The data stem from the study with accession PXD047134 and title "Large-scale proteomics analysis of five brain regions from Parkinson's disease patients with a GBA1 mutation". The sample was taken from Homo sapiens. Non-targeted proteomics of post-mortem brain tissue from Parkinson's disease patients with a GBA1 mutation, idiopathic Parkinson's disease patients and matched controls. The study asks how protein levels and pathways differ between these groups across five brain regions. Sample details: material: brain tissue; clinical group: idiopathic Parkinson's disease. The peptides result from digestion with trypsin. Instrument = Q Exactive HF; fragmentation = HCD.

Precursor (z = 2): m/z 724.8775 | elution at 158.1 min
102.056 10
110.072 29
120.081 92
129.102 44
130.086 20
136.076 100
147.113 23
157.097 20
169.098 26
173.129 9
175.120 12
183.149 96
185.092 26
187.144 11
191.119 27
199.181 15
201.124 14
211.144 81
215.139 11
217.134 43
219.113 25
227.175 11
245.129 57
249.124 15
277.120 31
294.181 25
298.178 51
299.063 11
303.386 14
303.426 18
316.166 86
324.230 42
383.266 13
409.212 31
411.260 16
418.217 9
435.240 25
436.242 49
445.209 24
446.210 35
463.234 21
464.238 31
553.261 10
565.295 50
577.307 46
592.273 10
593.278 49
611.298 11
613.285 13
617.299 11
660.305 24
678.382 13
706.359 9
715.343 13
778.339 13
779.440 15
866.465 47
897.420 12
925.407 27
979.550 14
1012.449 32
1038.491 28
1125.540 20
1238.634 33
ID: SPLIIFADCDLNK (very likely)
Chemical formula: C65H105N15O20S | Calculated mass: 1447.7381 Da | Error: +1.6 ppm | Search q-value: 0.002 | Residues the ladder does not order: S1-P2, A7-D8, C9-N12
What each peak is: 147.113 -> y1, 592.273 -> y5, 778.339 -> y7, 925.407 -> y8, 1038.491 -> y9, 185.092 -> b2, 298.178 -> b3, 411.260 -> b4, 129.102 -> y1-H2O, 130.086 -> y1-NH3, 157.097 -> a2, 383.266 -> a4, 120.081 -> F immonium